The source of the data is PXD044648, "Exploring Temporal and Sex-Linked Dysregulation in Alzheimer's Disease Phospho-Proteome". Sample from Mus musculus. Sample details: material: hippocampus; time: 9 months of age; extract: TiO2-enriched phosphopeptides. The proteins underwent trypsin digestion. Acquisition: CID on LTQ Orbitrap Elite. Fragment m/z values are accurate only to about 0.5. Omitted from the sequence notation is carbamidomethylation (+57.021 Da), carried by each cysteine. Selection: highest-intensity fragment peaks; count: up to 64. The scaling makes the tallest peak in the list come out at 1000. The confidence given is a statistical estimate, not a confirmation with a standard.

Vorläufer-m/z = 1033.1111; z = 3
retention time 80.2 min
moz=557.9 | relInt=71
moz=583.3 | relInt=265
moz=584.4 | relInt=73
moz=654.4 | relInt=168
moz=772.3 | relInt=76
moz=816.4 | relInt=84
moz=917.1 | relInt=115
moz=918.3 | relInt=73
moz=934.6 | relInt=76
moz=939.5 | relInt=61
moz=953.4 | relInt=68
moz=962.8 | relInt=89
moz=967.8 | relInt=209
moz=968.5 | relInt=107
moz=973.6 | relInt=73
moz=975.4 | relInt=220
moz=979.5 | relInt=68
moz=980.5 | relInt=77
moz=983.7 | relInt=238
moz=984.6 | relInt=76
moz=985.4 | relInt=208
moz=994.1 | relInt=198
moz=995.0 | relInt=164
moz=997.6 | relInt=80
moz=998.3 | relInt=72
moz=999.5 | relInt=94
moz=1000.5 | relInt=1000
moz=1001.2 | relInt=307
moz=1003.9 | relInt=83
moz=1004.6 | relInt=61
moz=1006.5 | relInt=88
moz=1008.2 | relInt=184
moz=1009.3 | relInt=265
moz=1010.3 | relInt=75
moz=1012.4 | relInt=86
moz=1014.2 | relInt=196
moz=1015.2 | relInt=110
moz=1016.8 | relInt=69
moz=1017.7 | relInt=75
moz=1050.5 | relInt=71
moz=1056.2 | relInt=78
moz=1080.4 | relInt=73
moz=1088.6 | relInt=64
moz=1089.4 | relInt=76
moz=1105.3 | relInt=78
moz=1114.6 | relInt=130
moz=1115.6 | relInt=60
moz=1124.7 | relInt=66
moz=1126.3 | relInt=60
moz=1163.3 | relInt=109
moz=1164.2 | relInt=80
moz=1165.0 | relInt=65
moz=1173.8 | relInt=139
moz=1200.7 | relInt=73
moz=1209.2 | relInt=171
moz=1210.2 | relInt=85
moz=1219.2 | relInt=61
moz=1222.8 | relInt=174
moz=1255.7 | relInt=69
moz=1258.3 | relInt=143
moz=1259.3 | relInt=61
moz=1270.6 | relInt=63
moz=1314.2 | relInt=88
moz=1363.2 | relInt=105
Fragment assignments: {"583.3": "y5", "654.4": "y6 +A", "1017.7": "y9 +S(+79.97)PV", "1114.6": "y10 +P", "557.9": "y10(2+)", "772.3": "b7", "997.6": "b9 +PQ", "1255.7": "b11 +EE", "1222.8": "b21(2+)", "1258.3": "b22(2+) +A", "1363.2": "b24(2+) +PL", "999.5": "y9-18", "1016.8": "y10-98", "816.4": "y15-98(2+)", "979.5": "b9-18", "980.5": "b9-17", "1173.8": "b21-98(2+)", "1209.2": "b22-98(2+)", "1314.2": "b24-98(2+)", "1000.5": "precursor-98(3+)", "584.4": "y5 13C", "1115.6": "y10 13C"}
Sequence: EMAPQSQPQEELEMGS(+79.97)MPS(+79.97)PVAPLPTR
Certainty: 0.90
Mods: phosphorylation on S16 and phosphorylation on S19 | Calculated mass: 3096.3045 Da | Precursor mass error: +2.3 ppm | Share of listed intensity explained: 41% | Cleavages seen: 8 of 26 | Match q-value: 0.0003 | Protein match: Potassium voltage-gated channel subfamily B member 1 (Kcnb1, Q03717) | Residues: 549-575 | Organism: Mus musculus | Order not shown by the fragments: E1-Q7, P8-Q9, L12-M17, S19-V21, P23-L24, P25-R27